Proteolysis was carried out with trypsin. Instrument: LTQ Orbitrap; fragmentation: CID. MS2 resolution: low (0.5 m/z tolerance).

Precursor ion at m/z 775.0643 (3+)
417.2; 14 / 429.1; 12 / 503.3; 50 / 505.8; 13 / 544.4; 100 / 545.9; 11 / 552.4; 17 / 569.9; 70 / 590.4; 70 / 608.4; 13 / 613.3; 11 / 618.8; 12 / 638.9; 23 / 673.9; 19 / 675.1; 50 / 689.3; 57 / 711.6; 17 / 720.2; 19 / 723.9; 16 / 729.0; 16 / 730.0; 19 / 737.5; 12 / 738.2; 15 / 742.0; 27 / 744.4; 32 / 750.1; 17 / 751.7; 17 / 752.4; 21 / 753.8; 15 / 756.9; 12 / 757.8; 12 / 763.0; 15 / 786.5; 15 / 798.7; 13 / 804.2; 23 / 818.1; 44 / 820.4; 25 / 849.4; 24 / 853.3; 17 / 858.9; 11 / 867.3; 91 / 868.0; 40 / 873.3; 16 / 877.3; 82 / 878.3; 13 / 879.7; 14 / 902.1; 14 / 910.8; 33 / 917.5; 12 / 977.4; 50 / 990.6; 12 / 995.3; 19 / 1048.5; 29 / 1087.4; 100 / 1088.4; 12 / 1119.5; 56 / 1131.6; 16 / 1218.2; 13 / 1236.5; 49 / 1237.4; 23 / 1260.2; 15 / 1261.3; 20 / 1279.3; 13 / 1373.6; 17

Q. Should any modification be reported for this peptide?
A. Yes, phosphorylation on S3.

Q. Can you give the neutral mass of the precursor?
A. It comes to 2322.171 Da, via (m/z − 1.00728) × 3.

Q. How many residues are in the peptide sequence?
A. 21 amino acid residues.

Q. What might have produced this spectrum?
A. KVS[+79.9663]LVLEQMQPLGMVSPASTK
Assignment confidence: 99%
Could also be: nothing close

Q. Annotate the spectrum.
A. 503.3 -> y5; 590.4 -> y6; 689.3 -> y7; 820.4 -> y8; 877.3 -> y9; 990.6 -> y10; 1087.4 -> y11; 544.4 -> y11++; 608.4 -> y12++; 673.9 -> y13++; 738.2 -> y14++; 1048.5 -> y19++; 720.2 -> b6; 849.4 -> b7; 977.4 -> b8; 1236.5 -> b10; 723.9 -> b12++; 752.4 -> b13++; 818.1 -> b14++; 867.3 -> b15++; 995.3 -> b18++; 505.8 -> b9-H3PO4++; 569.9 -> b10-H3PO4++; 675.1 -> b12-H3PO4++; 902.1 -> b16-H2O++; 910.8 -> b17-H3PO4++ or b16++; 878.3 -> y9 isotope; 1088.4 -> y11 isotope; 1237.4 -> b10 isotope

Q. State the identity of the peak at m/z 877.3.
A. The peak at m/z 877.3 comes from y9, that is, the last 9 residues (GMVSPASTK), charge 1+.

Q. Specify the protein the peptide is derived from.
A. Cingulin (Cgn, P59242), residues 324 to 344.

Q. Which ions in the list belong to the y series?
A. y5, y6, y7, y8, y9, y10, y11, y12, y13, y14 and y19.

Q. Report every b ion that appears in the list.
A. b6, b7, b8, b10, b12, b13, b14, b15 and b18.